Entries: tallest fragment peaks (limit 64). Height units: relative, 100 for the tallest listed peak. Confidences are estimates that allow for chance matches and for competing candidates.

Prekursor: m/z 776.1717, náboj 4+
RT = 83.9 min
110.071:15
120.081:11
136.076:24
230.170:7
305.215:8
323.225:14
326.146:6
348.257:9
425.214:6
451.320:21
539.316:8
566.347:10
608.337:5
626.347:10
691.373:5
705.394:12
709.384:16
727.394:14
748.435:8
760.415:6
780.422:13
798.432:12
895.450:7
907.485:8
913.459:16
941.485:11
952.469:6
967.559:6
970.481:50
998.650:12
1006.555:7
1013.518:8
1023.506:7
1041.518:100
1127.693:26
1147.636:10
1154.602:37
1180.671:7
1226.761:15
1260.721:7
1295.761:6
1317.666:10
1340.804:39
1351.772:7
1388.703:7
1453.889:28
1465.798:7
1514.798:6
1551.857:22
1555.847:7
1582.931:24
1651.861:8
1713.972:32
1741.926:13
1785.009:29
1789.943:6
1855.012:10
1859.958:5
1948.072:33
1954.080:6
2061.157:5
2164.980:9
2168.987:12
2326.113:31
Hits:
* [TMTpro]-SFSTADGAIYAMEINVEK[TMTpro]DK[TMTpro] 99%
Molecular formula: C119[13C]21H224N26[15N]6O43S; Calculated mass: 3100.6572 Da; Cleavages seen: 18 of 19; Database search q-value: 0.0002; Protein: Paralemmin A kinase anchor protein (Pakap, A0A8I6A5A3); Organism: Rattus norvegicus
Fragment assignments: 120.08 immonium F, 136.08 immonium Y, 305.22 intact tag, 451.32 y1, 539.32 b2, 566.35 y2, 608.34 b3-H2O, 626.35 b3, 709.38 b4-H2O, 727.39 b4, 780.42 b5-H2O, 798.43 b5, 895.45 b6-H2O, 913.46 b6, 952.47 b7-H2O, 970.48 b7, 998.65 y3, 1013.52 a8, 1023.51 b8-H2O, 1041.52 b8, 1127.69 y4, 1154.60 b9, 1226.76 y5, 1317.67 b10, 1340.80 y6, 1388.70 b11, 1453.89 y7, 1582.93 y8, 1713.97 y9, 1785.01 y10, 1948.07 y11, 2061.16 y12

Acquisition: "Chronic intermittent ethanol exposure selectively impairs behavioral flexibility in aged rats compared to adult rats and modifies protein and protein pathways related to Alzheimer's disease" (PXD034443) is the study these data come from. The sample originates from Rattus norvegicus. Sample details: material: hippocampus; time: aged (70 weeks old at start); tmt mix: ethanol gavage and water gavage rats; fraction: 4. Digestion protease: trypsin. Recorded on Q Exactive HF.